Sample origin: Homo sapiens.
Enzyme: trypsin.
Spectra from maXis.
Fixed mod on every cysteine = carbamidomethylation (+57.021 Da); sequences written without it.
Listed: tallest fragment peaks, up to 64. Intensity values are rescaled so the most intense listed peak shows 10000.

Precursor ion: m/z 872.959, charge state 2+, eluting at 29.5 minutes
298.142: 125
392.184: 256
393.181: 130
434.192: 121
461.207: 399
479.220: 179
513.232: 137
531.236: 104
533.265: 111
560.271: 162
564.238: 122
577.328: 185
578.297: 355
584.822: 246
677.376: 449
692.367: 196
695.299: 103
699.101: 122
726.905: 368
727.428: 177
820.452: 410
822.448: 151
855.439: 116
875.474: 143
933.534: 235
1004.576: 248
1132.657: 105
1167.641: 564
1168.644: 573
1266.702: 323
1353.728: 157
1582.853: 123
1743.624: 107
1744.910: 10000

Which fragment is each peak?
b3 at 392.184 | b4-H2O at 461.207 | b4 at 479.220 | b5-H2O at 560.271 | y5 at 577.328 | y12^2 at 677.376 | y6 at 692.367 | y13^2 at 726.905 | y7 at 820.452 | y8 at 933.534 | y9 at 1004.576 | y10 at 1167.641 | y10 M+1 at 1168.644 | y11 at 1266.702 | y12 at 1353.728 | parent at 1744.910

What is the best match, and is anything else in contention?
YEVSVYALKDTLTSR (confidence 99%)

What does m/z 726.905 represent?
m/z 726.905 is identified as y13^2, representing the last 13 residues (VSVYALKDTLTSR), charge 2+.

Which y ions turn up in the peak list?
y5, y6, y7, y8, y9, y10, y11, y12 and y13.